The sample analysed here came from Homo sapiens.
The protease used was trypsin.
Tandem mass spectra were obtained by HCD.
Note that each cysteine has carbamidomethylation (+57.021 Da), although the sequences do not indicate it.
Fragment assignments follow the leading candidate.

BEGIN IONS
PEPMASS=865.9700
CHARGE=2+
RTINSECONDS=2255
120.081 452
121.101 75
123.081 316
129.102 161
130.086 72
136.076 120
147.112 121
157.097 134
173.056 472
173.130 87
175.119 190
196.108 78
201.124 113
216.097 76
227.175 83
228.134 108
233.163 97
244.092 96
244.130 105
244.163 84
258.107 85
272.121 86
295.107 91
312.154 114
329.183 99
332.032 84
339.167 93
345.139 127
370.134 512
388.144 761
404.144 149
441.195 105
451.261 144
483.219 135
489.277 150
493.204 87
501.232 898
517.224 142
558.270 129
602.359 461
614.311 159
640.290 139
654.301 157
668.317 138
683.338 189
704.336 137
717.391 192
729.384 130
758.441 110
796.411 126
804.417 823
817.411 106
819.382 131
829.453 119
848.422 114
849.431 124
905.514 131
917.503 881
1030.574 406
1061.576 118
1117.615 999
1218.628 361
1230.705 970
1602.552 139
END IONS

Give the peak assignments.
175.119 y1 +R | 489.277 y5 | 602.359 y6 +I | 717.391 y7 +D | 804.417 y8 +S | 917.503 y9 +L | 1030.574 y10 +L | 1117.615 y11 +S | 1230.705 y12 +L | 173.056 b1 +[+43.0058]-E | 388.144 b3 +SQ | 501.232 b4 +I | 614.311 b5 +L | 370.134 b3-H2O | 483.219 b4-H2O | 683.338 b6-H2O | 796.411 b7-H2O | 201.124 internal-LS | 216.097 internal-SQ | 227.175 internal-IL | 329.183 internal-SQI

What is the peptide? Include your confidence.
[+43.0058]-ESQILSLLSDIGSGIR
Match probability: 0.99

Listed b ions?
b1, b3, b4 and b5.

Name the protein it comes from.
Inhibitor of nuclear factor kappa-B kinase subunit alpha (CHUK, O15111), residues 118 to 133.